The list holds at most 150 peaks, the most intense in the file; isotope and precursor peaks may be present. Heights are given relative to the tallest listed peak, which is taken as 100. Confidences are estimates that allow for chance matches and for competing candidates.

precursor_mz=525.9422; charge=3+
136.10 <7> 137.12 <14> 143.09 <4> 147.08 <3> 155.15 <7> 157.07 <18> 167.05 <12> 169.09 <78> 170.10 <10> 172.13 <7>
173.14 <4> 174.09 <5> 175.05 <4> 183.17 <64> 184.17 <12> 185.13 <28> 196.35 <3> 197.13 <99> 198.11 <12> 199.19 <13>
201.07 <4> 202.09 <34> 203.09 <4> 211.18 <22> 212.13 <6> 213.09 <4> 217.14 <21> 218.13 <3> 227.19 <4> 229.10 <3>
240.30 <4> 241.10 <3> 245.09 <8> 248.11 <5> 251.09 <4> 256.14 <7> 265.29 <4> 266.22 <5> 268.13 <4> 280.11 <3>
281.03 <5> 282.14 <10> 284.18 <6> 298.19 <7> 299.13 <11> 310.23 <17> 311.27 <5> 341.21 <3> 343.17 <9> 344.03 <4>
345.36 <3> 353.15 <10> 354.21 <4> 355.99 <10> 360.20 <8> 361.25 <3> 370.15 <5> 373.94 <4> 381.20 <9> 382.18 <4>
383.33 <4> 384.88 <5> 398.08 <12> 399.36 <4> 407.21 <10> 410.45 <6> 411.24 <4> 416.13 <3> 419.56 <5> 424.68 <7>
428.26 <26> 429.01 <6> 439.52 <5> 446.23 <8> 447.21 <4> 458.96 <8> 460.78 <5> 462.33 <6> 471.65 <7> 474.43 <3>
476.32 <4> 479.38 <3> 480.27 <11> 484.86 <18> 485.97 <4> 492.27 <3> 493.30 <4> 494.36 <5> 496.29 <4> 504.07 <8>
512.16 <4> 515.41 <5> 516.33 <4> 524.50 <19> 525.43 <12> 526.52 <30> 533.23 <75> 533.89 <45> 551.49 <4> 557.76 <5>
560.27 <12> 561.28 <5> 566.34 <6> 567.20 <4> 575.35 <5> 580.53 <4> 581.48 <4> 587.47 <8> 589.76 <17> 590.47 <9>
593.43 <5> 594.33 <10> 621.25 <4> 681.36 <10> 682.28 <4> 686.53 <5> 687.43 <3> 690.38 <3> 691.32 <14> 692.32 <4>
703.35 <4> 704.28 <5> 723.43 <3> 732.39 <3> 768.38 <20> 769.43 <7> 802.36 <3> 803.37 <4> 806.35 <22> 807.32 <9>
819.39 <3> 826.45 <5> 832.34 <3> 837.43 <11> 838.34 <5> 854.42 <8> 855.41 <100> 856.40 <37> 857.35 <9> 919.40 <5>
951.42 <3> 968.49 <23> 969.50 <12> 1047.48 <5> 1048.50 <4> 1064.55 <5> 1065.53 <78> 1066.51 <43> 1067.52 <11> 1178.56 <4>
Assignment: SNPVIPISSSNHSAR[Label:13C(6)15N(4)] [confident]
Calculated mass: 1574.8040 Da
Matched intensity: 39%
Source protein: CCR4-NOT transcription complex subunit 4 (CNOT4, O95628)
Position in protein: 309-323
Ion assignments: 167.05 = y1-H2O, 174.09 = a2, 185.13 = y1, 202.09 = b2, 256.14 = y2, 282.14 = b3-NH3, 299.13 = b3, 343.17 = y3, 355.99 = y10+++, 381.20 = b4-NH3, 398.08 = b4, 428.26 = y8++, 458.96 = y13+++, 480.27 = y4, 484.86 = y9++, 493.30 = b5-H2O, 533.23 = y10++, 589.76 = y11++, 594.33 = y5, 681.36 = y6, 682.28 = y6 isotope, 768.38 = y7, 769.43 = y7 isotope, 837.43 = y8-H2O, 855.41 = y8, 856.40 = y8 isotope, 968.49 = y9, 969.50 = y9 isotope, 1065.53 = y10, 1066.51 = y10 isotope, 1178.56 = y11

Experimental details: The sample is from Homo sapiens. Run on Orbitrap Fusion. Fragments were measured at unit resolution, so match them within 0.5 m/z.